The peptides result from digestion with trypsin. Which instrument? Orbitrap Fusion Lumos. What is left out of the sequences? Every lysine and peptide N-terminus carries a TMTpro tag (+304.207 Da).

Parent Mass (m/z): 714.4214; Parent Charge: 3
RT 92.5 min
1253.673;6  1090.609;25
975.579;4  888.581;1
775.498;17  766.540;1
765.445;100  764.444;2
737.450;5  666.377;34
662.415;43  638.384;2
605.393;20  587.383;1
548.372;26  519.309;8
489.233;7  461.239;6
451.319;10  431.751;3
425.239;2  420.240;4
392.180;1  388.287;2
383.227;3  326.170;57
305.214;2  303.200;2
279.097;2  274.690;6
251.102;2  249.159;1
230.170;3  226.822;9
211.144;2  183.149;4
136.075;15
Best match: DVFVPIDYIIGGPK (very high)
Molecular formula: C90[13C]14H163N17[15N]4O26; Explained intensity: 93%; Bonds covered: 12 of 13; Observed mass: 2140.242 Da
Ion assignments: 765.445 is b_4, 326.170 is int PID, 662.415 is y_4, 666.377 is b_3, 548.372 is y_2, 1090.609 is b_7, 605.393 is y_3, 775.498 is y_5, 136.075 is Y immonium, 451.319 is y_1, 519.309 is b_2, 489.233 is int PIDY, 274.690 is y_2^2, 1253.673 is b_8, 737.450 is a_4, 420.240 is b_1, 183.149 is int PI-28, 975.579 is b_6, 211.144 is int PI, 425.239 is int VPID, 638.384 is a_3, 305.214 is tag ion, 303.200 is y_3^2, 251.102 is int DY-28, 279.097 is int DY, 888.581 is y_6, 587.383 is y_3-18, 392.180 is int IDY